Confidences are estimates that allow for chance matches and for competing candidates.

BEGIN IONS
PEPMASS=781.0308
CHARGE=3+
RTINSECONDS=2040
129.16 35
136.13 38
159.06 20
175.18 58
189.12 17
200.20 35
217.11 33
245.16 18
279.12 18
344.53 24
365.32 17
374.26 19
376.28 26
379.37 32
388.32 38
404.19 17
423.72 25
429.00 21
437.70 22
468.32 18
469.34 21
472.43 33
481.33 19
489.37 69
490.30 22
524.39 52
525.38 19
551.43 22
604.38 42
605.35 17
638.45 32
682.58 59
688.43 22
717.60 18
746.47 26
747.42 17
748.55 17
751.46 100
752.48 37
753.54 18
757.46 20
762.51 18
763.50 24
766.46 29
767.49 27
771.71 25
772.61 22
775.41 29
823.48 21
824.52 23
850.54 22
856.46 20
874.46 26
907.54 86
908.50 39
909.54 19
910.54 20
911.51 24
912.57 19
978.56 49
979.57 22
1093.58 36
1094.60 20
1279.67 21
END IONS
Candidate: [+57.0215]-GIHGEHSVSTGEDAGVFDISNR
Estimated probability: 0.50
Not ruled out: GIH[+57.0215]GEHSVSTGEDAGVFDISNR, 0.20
Same sequence; the site is what is uncertain.
Explained peaks (best match):
m/z 175.18: y1
m/z 200.20: a2
m/z 245.16: y4++
m/z 365.32: b3
m/z 376.28: y3
m/z 388.32: b7++
m/z 404.19: b4-H2O
m/z 437.70: b8++
m/z 481.33: b9++
m/z 489.37: y4
m/z 490.30: y4 iso1
m/z 551.43: b11-H2O++ or b5
m/z 604.38: y5
m/z 605.35: y5 iso1
m/z 682.58: b13++
m/z 688.43: b6
m/z 746.47: b15++
m/z 751.46: y6
m/z 752.48: y6 iso1
m/z 757.46: b7-H2O
m/z 775.41: b7
m/z 850.54: y7
m/z 856.46: b8-H2O
m/z 874.46: b8
m/z 907.54: y8
m/z 908.50: y8 iso1
m/z 978.56: y9
m/z 979.57: y9 iso1
m/z 1093.58: y10
m/z 1094.60: y10 iso1
m/z 1279.67: y12

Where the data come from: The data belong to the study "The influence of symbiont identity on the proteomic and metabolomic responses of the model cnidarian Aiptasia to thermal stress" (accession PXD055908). In terms of species, the sample is from Exaiptasia diaphana. Sample conditions: material: host tissue fraction (symbionts removed). Protein cleavage by trypsin. Instrument = Orbitrap Fusion Lumos; fragmentation = HCD. Fragment tolerance: 0.5 m/z.